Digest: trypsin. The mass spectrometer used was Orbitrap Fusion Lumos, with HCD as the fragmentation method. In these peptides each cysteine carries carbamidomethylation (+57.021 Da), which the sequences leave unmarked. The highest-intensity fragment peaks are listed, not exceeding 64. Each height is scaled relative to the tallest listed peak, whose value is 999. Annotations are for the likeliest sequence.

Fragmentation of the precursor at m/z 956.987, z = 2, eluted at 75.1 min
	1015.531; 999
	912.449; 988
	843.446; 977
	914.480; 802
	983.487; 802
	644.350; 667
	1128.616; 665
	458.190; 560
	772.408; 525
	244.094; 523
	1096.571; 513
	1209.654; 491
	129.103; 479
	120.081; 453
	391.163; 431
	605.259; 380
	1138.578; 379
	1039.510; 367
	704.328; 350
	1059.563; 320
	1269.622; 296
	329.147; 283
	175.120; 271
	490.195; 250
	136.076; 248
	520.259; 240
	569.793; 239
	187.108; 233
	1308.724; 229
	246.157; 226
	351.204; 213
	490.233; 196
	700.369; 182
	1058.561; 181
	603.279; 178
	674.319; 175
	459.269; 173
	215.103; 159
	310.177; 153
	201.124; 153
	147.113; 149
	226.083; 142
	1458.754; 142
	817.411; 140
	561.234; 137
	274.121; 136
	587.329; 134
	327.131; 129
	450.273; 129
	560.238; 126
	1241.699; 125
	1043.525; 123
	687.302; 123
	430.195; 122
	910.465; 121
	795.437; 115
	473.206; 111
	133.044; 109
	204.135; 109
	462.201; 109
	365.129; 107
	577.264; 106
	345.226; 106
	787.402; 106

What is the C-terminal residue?
Lysine, symbol K.

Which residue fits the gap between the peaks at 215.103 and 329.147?
The observed gap, 114.044, agrees with the residue mass of asparagine (N), 114.043.

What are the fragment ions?
ion	m/z
y1 +K	147.113
y2 +Y	310.177
y5 +NYI	700.369
y7 +PD	912.449
y8 +A	983.487
y9 +I	1096.571
y10 +I	1209.654
y11 +V	1308.724
b2 +DV	215.103
b3 +N	329.147
b4 +E	458.190
b5 +F	605.259
b6 +V	704.328
b7 +I	817.411
y1-H2O	129.103
b6-NH3	687.302
a2	187.108
a4	430.195
a5	577.264
int(PDN)	327.131
int(NEF)	391.163
int(PDNY)	490.195
int(VNEF)	490.233
int(PDNYI)	603.279
imm F	120.081
imm Y	136.076

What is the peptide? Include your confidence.
#1 DVNEFVIIAPDNYIYK [99%]
Probably co-isolated: AGVKPEQVDEVLMGCVIQAAQGQNVAR (3+, m/z 956.49): y1 175.120, y2 246.157, y3 345.226, y4 459.269, y5 587.329, y6 644.350, y7 772.408, y8 843.446, y9 914.480